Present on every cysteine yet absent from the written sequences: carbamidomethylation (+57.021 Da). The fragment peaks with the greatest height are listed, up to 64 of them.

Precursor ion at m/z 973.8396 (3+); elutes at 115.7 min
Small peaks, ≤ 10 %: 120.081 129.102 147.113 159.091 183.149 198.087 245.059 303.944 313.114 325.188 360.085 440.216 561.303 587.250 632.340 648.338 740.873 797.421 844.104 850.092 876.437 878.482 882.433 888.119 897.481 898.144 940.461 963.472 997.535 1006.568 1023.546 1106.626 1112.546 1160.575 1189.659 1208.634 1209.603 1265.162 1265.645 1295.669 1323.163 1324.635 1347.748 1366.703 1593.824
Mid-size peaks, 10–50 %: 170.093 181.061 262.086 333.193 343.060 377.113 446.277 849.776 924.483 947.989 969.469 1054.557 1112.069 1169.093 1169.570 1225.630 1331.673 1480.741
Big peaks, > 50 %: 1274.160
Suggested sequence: ASSIPGHPLQLFVFTDGEVSDTFSVIR
Match confidence: 60%
Precursor neutral mass: 2918.497 Da
Fragment matches:
924.483 → y8+
1023.546 → y9+
1209.603 → y11+
1324.635 → y12+
1347.748 → b13+
940.461 → b18-NH3++
120.081 → imm F

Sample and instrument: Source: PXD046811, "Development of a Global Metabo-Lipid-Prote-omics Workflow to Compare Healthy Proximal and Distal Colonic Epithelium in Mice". Organism(s): Mus musculus. Experimental condition: genotype: wild type; health: healthy. Digestion: trypsin. Acquisition details: instrument Q Exactive HF-X, fragmentation HCD.